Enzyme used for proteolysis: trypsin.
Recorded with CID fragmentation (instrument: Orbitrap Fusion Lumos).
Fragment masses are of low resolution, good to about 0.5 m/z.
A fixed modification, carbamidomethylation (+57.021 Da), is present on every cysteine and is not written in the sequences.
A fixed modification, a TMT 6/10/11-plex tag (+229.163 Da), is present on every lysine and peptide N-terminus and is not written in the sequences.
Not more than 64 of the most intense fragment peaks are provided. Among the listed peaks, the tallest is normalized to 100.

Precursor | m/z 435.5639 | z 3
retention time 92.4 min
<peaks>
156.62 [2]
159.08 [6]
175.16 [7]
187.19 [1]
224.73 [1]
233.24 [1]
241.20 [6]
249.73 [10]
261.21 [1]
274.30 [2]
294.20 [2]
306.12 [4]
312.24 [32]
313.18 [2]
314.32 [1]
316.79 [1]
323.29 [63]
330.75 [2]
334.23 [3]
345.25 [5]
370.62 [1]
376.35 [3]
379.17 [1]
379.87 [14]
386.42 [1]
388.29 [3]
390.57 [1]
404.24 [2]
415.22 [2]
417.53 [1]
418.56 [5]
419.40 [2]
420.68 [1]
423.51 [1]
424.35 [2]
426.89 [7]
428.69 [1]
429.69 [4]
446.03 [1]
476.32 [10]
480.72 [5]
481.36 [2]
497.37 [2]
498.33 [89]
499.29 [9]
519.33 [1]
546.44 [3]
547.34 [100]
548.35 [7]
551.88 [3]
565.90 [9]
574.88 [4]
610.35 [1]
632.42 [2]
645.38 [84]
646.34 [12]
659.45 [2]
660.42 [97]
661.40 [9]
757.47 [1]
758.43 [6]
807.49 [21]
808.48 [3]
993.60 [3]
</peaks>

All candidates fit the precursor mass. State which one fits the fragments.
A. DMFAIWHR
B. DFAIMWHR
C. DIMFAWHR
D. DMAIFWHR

Answer: D (DMAIFWHR). How many b and y ions does each candidate match? 13 for A, 10 for B, 11 for C and 18 for D.

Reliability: 99%
Interpreted peaks:
- y2++, 156.62
- imm W, 159.08
- y1, 175.16
- y3++, 249.73
- y2-H2O, 294.20
- y2, 312.24
- y4++, 323.29
- b4++, 330.75
- b1, 345.25
- y5++, 379.87
- b2, 476.32
- y7++, 480.72
- b6++, 497.37
- y3, 498.33
- y3 isotope, 499.29
- b3, 547.34
- b3 isotope, 548.35
- b7++, 565.90
- y4, 645.38
- y4 isotope, 646.34
- b4, 660.42
- b4 isotope, 661.40
- y5, 758.43
- b5, 807.49
- b5 isotope, 808.48
- b6, 993.60